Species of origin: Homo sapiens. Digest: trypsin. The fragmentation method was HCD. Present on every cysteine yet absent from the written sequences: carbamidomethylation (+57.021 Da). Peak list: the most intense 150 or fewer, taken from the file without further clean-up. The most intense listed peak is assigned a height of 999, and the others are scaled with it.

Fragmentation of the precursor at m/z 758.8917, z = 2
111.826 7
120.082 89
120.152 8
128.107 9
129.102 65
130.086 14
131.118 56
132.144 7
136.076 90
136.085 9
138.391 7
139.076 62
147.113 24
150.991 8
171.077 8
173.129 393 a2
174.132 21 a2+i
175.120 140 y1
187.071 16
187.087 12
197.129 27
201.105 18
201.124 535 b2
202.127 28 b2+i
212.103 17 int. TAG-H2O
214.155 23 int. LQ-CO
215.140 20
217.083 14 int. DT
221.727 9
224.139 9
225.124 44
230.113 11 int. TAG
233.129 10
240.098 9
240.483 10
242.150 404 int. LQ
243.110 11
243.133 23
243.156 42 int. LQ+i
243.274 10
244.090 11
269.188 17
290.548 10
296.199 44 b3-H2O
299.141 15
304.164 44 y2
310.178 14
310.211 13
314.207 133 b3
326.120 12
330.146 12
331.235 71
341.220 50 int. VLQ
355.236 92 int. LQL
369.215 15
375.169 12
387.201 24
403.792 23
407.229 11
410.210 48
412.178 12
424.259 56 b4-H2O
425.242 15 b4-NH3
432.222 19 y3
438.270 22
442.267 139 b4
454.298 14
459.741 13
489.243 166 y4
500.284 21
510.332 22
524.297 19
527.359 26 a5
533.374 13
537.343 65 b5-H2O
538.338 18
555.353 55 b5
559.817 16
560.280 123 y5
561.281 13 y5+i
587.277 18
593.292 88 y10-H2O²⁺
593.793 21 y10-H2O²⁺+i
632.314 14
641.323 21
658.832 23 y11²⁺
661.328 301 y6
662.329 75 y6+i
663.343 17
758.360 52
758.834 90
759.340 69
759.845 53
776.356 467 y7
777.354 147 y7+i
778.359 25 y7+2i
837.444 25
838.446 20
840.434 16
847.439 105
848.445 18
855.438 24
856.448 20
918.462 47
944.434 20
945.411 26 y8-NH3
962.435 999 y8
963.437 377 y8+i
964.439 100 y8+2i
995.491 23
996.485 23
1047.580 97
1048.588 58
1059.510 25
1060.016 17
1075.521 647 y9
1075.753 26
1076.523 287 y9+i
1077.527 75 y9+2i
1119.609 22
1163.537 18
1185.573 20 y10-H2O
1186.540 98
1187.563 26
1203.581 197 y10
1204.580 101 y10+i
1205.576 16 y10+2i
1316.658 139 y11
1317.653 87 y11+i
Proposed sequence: TVLQLWDTAGQER (0.99)
Modifications: none; Elemental formula: C66H105N19O22; Intensity explained: 76%; Precursor neutral mass: 1515.769 Da